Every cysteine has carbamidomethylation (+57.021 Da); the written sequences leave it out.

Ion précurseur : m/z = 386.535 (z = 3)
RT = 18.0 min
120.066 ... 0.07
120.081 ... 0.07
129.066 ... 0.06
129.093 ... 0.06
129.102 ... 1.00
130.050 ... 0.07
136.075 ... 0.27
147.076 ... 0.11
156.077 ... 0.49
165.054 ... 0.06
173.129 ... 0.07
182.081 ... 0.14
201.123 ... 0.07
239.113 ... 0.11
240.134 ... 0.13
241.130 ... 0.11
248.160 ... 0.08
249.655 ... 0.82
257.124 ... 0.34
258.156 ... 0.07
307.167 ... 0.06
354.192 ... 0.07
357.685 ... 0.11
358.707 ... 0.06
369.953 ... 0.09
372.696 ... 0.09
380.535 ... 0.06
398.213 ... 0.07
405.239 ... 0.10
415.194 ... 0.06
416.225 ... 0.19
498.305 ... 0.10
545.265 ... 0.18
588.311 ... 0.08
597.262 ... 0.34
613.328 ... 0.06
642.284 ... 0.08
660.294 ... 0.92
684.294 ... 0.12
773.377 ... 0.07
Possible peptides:
* TRASEDLKTH (confident)
Modifications: none
Theoretical neutral mass: 1156.5836 Da
Share of listed intensity explained: 53%
Protein match: Bifunctional glutamate/proline--tRNA ligase (EPRS1, P07814)
Protein positions: 1414-1423
Measured neutral mass: 1156.583 Da
Residues whose order the peaks leave open: T1-R2, A3-S4
Ions assigned:
129.066 y2^2
156.077 y1
239.113 y2-18
241.130 b2-17
249.655 y4^2
257.124 y2
258.156 b2
307.167 y5^2
380.535 p-18^3
398.213 b4-18
416.225 b4
498.305 y4
545.265 b5
613.328 y5
642.284 b6-18
660.294 b6
773.377 b7

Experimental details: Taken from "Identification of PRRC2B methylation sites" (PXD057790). The sample under study is from Homo sapiens. The study asks whether arginines in the RG-rich regions of the human RNA-binding protein PRRC2B are methylated. HA-tagged PRRC2B was immunoprecipitated from transfected HEK 293T cells, digested with chymotrypsin and analysed by LC-MS/MS to map methylated arginines. Conditions of this sample: strain: HEK 293T; extract: chymotrypsin digest. The proteins underwent chymotrypsin digestion. Fragment spectra were generated by HCD and measured on Q Exactive.